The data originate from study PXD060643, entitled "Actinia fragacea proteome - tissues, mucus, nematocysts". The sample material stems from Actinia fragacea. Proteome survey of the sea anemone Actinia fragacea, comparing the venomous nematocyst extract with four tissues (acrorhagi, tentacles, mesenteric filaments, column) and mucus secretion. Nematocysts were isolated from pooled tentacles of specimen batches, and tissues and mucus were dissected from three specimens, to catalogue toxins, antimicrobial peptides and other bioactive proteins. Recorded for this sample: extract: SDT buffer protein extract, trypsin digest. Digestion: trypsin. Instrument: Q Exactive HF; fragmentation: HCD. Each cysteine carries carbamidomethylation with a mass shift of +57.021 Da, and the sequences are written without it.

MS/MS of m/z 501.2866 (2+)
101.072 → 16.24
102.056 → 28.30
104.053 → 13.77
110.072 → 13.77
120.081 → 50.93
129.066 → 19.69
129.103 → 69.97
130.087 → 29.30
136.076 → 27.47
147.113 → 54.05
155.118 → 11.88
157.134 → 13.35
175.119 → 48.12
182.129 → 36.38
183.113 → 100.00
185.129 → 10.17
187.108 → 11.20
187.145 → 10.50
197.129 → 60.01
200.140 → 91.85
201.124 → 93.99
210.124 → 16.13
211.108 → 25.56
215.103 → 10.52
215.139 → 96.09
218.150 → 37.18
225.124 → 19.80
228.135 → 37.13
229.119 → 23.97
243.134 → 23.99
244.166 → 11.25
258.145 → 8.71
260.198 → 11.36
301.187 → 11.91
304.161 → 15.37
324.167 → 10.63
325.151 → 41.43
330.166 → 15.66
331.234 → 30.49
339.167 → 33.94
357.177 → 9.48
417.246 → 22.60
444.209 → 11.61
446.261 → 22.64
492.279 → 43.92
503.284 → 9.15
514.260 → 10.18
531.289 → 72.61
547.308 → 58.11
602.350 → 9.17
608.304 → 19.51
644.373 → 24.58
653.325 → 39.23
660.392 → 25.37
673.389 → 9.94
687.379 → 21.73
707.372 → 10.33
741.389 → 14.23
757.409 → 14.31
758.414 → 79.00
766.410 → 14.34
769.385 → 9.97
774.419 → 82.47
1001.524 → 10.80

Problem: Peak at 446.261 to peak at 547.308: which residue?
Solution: The spacing comes out at 101.047. That corresponds to threonine (T), residue mass 101.048.

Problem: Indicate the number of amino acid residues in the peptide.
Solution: Residues: 9.

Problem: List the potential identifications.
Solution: QVNLTDLAK
Probability correct: 0.99

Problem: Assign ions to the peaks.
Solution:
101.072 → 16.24 [a1+]
102.056 → 28.30 [unknown]
104.053 → 13.77 [unknown]
110.072 → 13.77 [unknown]
120.081 → 50.93 [unknown]
129.066 → 19.69 [unknown]
129.103 → 69.97 [y1-H2O+]
130.087 → 29.30 [y1-NH3+]
136.076 → 27.47 [unknown]
147.113 → 54.05 [y1+]
155.118 → 11.88 [unknown]
157.134 → 13.35 [unknown]
175.119 → 48.12 [unknown]
182.129 → 36.38 [unknown]
183.113 → 100.00 [unknown]
185.129 → 10.17 [unknown]
187.108 → 11.20 [unknown]
187.145 → 10.50 [unknown]
197.129 → 60.01 [unknown]
200.140 → 91.85 [a2+]
201.124 → 93.99 [y2-NH3+]
210.124 → 16.13 [b2-H2O+]
211.108 → 25.56 [b2-NH3+]
215.103 → 10.52 [unknown]
215.139 → 96.09 [unknown]
218.150 → 37.18 [y2+]
225.124 → 19.80 [unknown]
228.135 → 37.13 [b2+]
229.119 → 23.97 [unknown]
243.134 → 23.99 [unknown]
244.166 → 11.25 [unknown]
258.145 → 8.71 [unknown]
260.198 → 11.36 [unknown]
301.187 → 11.91 [unknown]
304.161 → 15.37 [unknown]
324.167 → 10.63 [b3-H2O+]
325.151 → 41.43 [b3-NH3+]
330.166 → 15.66 [internal LTD]
331.234 → 30.49 [y3+]
339.167 → 33.94 [unknown]
357.177 → 9.48 [unknown]
417.246 → 22.60 [unknown]
444.209 → 11.61 [internal NLTD]
446.261 → 22.64 [y4+]
492.279 → 43.92 [prec-H2O++]
503.284 → 9.15 [unknown]
514.260 → 10.18 [unknown]
531.289 → 72.61 [unknown]
547.308 → 58.11 [y5+]
602.350 → 9.17 [unknown]
608.304 → 19.51 [unknown]
644.373 → 24.58 [unknown]
653.325 → 39.23 [b6-H2O+]
660.392 → 25.37 [y6+]
673.389 → 9.94 [unknown]
687.379 → 21.73 [unknown]
707.372 → 10.33 [unknown]
741.389 → 14.23 [unknown]
757.409 → 14.31 [y7-NH3+]
758.414 → 79.00 [unknown]
766.410 → 14.34 [b7-H2O+]
769.385 → 9.97 [unknown]
774.419 → 82.47 [unknown]
1001.524 → 10.80 [unknown]

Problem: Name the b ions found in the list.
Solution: b2.

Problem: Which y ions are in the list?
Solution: y1, y2, y3, y4, y5 and y6.